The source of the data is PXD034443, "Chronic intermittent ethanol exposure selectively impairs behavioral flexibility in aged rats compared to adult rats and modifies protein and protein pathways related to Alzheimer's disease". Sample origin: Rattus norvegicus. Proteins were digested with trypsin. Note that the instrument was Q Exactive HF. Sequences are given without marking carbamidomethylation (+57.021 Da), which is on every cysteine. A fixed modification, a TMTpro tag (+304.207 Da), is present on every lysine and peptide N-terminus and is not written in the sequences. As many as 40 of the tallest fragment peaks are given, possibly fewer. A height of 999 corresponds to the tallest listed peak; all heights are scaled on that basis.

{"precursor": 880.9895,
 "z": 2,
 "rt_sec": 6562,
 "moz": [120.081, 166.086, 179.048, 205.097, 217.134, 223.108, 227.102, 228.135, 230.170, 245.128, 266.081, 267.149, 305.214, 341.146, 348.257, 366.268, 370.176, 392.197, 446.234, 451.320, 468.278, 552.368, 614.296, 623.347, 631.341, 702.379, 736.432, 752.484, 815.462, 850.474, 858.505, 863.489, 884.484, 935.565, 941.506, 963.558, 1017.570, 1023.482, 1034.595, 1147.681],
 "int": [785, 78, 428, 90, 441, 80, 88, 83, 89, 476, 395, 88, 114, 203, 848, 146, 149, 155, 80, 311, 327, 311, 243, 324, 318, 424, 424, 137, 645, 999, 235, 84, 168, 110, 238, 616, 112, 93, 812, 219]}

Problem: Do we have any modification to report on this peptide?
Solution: Modifications to report: none.

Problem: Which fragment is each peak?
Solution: b5 (850.474) | b7 (1034.595) | immonium F (120.081) | b6 (963.558) | int(PF) (245.128) | int(PF-CO) (217.134) | b4 (736.432) | b3 (623.347) | y5 (614.296) | b8 (1147.681) | int(PFF) (392.197) | y3 (370.176) | whole tag (305.214) | b7-NH3 (1017.570) | a6 (935.565) | y2-H2O (205.097) | int(LN) (228.135) | y2 (223.108) | y1 (166.086)

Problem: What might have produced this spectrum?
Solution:
* NGFLNLALPFFGF (prob. 99%)

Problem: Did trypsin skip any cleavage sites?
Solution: It has none.

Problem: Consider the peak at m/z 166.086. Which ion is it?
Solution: The peak at m/z 166.086 is assigned to y1, which represents the last residue (F), charge 1+.